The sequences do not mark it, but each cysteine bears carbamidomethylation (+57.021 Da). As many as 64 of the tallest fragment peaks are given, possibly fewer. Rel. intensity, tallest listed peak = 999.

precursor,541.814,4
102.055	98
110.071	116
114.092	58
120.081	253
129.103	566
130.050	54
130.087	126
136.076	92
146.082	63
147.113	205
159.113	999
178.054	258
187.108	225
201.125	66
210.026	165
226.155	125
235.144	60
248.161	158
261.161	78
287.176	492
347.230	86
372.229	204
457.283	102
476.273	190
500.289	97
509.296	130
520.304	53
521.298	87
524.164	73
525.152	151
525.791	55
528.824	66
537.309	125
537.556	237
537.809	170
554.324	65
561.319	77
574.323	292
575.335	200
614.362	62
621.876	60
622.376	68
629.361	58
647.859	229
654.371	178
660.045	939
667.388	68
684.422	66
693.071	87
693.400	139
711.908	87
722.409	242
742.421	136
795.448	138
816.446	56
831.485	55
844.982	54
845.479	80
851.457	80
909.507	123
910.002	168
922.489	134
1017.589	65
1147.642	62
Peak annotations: 159.11: a2, 660.05: y17^3, 129.10: y1-18, 574.32: y10^2, 120.08: F immonium, 722.41: y6, 537.56: precursor-17^4, 647.86: y11^2, 187.11: b2, 147.11: y1, 575.34: y5, 476.27: y4, 537.81: precursor-17^4+i, 910.00: b16^2+i, 248.16: y2, 693.40: y18^3+i, 795.45: b14^2, 742.42: b7, 922.49: y8, 509.30: b9^2, 130.09: y1-17, 226.16: int. PK, 537.31: precursor-18^4, 909.51: b16^2, 102.06: E immonium, 500.29: b9-18^2, 711.91: y12^2, 693.07: y18^3, 347.23: y3, 851.46: y7, 845.48: b15^2+i, 622.38: b11^2+i, 201.13: int. LS, 1017.59: b9, 614.36: b6, 1147.64: y10, 621.88: b11^2, 525.79: y9^2, 844.98: b15^2
Candidates, best first:
#1 SVARLSQKFPKAEFVEVTK, probability 90%
Mods: none; Monoisotopic mass: 2163.2052 Da; Bond coverage: 15 of 18; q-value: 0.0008; Measured neutral mass: 2163.227 Da

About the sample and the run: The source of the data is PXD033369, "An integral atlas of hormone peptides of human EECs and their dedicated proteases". The analysed material came from Homo sapiens. The peptides were not produced by a protease digestion step. Measured on Orbitrap Exploris 480.